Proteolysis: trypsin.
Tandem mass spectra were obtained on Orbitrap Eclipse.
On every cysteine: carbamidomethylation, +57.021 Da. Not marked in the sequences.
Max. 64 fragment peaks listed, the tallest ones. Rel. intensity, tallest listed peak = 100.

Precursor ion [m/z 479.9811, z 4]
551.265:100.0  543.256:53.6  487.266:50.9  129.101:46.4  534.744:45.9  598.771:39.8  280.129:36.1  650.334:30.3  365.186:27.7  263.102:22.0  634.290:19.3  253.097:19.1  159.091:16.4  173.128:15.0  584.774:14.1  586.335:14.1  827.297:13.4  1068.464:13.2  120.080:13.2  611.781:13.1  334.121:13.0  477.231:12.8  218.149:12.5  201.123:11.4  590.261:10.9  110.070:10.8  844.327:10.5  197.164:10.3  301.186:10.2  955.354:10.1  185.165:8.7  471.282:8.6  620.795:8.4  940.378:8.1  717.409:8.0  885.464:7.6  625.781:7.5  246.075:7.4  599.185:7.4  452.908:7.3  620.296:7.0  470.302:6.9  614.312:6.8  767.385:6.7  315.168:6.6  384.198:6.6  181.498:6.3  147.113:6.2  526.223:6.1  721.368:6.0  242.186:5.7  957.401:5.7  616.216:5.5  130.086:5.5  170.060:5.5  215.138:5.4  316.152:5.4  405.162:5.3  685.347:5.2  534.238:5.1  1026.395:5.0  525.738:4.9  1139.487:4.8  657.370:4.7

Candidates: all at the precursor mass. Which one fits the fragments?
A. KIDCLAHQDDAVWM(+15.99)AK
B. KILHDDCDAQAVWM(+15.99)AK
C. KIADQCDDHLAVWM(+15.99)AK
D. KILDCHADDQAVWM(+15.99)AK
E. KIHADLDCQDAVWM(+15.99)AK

D
How many b and y ions match? 9 for A, 11 for B, 9 for C, 14 for D and 10 for E.

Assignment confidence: 99%
Ion assignments: 110.07 -> imm(H), 129.10 -> y1-H2O, 130.09 -> y1-NH3, 147.11 -> y1, 159.09 -> imm(W), 201.12 -> y2-NH3, 218.15 -> y2, 242.19 -> b2, 301.19 -> y3-CH4SO, 334.12 -> int. WM(+15.99), 365.19 -> y3, 384.20 -> b6^2, 405.16 -> int. WM(+15.99)A, 470.30 -> b4, 477.23 -> b8^2, 487.27 -> y4-CH4SO, 525.74 -> b9-H2O^2, 526.22 -> b9-NH3^2, 534.24 -> y4-NH3, 534.74 -> b9^2, 551.27 -> y4, 586.34 -> y5-CH4SO, 590.26 -> b10-NH3^2, 598.77 -> b10^2, 625.78 -> b11-NH3^2, 634.29 -> b11^2, 650.33 -> y5, 657.37 -> y6-CH4SO, 721.37 -> y6, 767.39 -> b6